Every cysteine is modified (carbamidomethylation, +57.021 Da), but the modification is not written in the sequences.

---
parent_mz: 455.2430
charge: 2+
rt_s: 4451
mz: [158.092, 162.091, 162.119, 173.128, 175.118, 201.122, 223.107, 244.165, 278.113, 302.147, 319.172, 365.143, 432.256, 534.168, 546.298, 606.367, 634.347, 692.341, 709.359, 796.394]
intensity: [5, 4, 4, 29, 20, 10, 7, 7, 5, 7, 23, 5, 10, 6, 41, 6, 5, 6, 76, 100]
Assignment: ISYNLGSR, probability 0.99
Modifications: none; Calculated mass: 908.4716 Da; Cleavages seen: 6 of 7; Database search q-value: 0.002; Measured neutral mass: 908.471 Da; Residues whose order the peaks leave open: G6-S7
Marked peaks:
- y1-NH3, 158.092
- a2, 173.128
- y1, 175.118
- b2, 201.122
- int. YN, 278.113
- y3-NH3, 302.147
- y3, 319.172
- int. SYN, 365.143
- y4, 432.256
- y5, 546.298
- y6-NH3, 692.341
- y6, 709.359
- y7, 796.394

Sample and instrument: Sample conditions: organism: Trichodesmium; material: colonies of mixed morphology; setting: open ocean surface, subtropical Atlantic; extract: SDS protein extract, tryptic digest. The peptides come from proteins digested with trypsin. Which instrument? Q Exactive HF.